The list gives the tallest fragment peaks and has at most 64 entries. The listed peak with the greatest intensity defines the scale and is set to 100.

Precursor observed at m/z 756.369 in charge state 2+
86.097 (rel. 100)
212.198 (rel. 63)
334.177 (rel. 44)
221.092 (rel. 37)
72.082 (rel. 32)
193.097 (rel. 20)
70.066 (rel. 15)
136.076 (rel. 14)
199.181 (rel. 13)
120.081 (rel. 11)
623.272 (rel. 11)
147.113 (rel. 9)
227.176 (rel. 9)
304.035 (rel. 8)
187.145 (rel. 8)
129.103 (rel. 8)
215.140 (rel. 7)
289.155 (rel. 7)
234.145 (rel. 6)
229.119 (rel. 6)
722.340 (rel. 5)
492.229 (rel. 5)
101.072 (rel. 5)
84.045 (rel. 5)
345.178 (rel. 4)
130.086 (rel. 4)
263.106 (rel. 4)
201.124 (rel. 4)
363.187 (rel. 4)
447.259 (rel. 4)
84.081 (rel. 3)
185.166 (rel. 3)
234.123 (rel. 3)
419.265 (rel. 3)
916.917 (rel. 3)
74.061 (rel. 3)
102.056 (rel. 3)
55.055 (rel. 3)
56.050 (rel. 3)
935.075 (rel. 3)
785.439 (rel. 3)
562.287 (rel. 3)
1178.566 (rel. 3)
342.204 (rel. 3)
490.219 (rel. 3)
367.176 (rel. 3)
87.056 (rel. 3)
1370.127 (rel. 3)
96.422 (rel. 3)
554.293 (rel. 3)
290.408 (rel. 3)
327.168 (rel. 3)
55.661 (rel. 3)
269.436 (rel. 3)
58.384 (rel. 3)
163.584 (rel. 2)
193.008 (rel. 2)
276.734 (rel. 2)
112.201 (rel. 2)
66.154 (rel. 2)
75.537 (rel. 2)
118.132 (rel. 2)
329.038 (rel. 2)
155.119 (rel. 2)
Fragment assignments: y1 at 147.113, y2 at 234.145, y3 at 363.187, y4 at 492.229, y5 at 623.272, y6 at 722.340, y10 at 1178.566, b2 at 221.092, b3 at 334.177, b4 at 447.259, b5 at 562.287, y1-H2O at 129.103, y1-NH3 at 130.086, y3-H2O at 345.178, a2 at 193.097, a4 at 419.265, internal LL-CO at 199.181, internal LD-CO at 201.124, internal LL at 227.176, internal LD at 229.119, internal LLD at 342.204, V immonium at 72.082, E-H2O immonium at 84.045, K-NH3 immonium at 84.081, L/I immonium at 86.097, E immonium at 102.056, Y immonium at 136.076
Best hit: GYLLDDLVMEESK (almost certain)
Mods: none; Monoisotopic mass: 1510.7225 Da; Explained intensity: 64%; Backbone bonds with an ion: 10 of 12; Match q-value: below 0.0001; Taxon: Cryptococcus neoformans; Neutral mass: 1510.723 Da; Residues the ladder does not order: G1-Y2, D6-L7

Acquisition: Sample source (organism): Cryptococcus neoformans VNI. Experimental condition: strain: clinical isolate 2807 (VNI); material: cytoplasmic protein extract of yeast cells; medium: minimal medium. The enzyme used for digestion was trypsin. Spectra from Q Exactive HF.